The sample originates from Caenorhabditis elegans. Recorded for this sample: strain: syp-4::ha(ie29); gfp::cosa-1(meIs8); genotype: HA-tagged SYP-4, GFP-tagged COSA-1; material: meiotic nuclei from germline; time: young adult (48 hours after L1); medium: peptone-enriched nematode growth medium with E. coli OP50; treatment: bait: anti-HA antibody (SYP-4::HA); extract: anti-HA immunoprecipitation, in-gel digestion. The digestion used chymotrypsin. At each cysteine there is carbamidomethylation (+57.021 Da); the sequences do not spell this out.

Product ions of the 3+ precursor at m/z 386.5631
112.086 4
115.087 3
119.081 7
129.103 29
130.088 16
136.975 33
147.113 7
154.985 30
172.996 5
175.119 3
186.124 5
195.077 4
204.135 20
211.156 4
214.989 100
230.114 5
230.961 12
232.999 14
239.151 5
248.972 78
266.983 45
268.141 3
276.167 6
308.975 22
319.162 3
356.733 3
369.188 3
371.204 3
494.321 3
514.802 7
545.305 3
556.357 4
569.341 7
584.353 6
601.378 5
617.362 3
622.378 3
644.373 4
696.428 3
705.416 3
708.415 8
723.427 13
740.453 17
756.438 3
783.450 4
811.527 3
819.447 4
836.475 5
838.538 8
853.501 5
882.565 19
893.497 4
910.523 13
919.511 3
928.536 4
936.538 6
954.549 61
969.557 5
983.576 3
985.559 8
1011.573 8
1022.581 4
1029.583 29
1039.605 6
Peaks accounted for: 954.549 = b8+, 129.103 = y1-H2O+, 204.135 = y2+, 740.453 = b6+, 130.088 = y1-NH3+, 723.427 = b6-NH3+, 1011.573 = b9+, 147.113 = y1+, 584.353 = b5+, 1039.605 = y9-NH3+, 936.538 = b8-H2O+, 230.114 = b2+, 186.124 = y2-H2O+, 112.086 = R-NH3 immonium, 556.357 = a5+, 983.576 = a9+, 369.188 = b3-NH3+, 319.162 = y3+, 371.204 = internal RVD
Peptide matches: {"TQRVVRVDGK": "99%"}
Modified residues: none | Monoisotopic mass: 1156.6677 Da | Precursor error: -0.2 ppm | Matched intensity: 28% | Backbone bonds with an ion: 6 of 9 | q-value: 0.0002 | Protein: Small ribosomal subunit protein eS4 (rps-4, Q9N3X2) | Position in protein: 65-74 | Cleavage: one end was not made by the enzyme | Order not shown by the fragments: T1-Q2, R3-V5